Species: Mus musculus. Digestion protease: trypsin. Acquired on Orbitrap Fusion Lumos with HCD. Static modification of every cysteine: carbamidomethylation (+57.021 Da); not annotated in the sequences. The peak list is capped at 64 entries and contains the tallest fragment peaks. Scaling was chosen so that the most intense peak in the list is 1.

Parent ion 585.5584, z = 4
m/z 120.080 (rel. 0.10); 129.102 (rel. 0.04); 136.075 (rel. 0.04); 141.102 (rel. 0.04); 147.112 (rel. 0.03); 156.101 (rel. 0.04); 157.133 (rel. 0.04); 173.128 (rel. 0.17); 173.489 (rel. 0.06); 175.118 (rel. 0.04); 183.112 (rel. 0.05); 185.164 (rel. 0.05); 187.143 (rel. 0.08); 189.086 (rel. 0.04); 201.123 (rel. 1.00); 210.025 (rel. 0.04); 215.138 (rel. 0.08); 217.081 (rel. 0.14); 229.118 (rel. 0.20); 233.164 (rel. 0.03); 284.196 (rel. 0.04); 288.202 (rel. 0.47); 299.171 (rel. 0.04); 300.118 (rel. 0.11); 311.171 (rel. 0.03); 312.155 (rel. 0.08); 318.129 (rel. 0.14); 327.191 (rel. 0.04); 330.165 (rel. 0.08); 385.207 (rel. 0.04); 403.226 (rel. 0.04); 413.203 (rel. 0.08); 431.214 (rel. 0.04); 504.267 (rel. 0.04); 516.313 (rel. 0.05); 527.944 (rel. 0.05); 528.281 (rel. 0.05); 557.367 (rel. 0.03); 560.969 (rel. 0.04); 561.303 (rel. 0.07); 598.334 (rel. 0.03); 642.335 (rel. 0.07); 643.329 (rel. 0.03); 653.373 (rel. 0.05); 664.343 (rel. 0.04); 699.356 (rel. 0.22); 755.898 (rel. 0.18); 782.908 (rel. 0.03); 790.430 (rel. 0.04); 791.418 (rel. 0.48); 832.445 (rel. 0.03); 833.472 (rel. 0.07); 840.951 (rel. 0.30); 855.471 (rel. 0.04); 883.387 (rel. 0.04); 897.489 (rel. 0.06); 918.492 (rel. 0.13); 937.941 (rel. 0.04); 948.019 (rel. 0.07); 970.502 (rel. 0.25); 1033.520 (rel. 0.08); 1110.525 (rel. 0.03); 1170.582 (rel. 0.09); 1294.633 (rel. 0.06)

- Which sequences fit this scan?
  DITDTLVAINIHDGAHHLDLR
Confidence: 0.99

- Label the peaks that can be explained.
  * 175.118 = y1
* 187.143 = int IT-28
* 189.086 = int TD-28
* 201.123 = a2
* 215.138 = int IT
* 217.081 = int TD
* 229.118 = b2
* 284.196 = int LVA
* 288.202 = y2
* 299.171 = int AIN
* 300.118 = int TDT-18
* 312.155 = b3-18
* 318.129 = int TDT
* 327.191 = y5^2
* 330.165 = b3
* 403.226 = y3
* 431.214 = int ITDT
* 504.267 = y13^3
* 516.313 = y4
* 527.944 = y14^3
* 528.281 = y14^3 M+1
* 560.969 = y15^3
* 561.303 = y15^3 M+1
* 642.335 = y11^2
* 653.373 = y5
* 699.356 = y12^2
* 755.898 = y13^2
* 782.908 = y14-17^2
* 790.430 = y6
* 791.418 = y14^2
* 832.445 = y15-17^2
* 840.951 = y15^2
* 897.489 = y16^2
* 918.492 = y8
* 948.019 = y17^2
* 1033.520 = y9
* 1170.582 = y10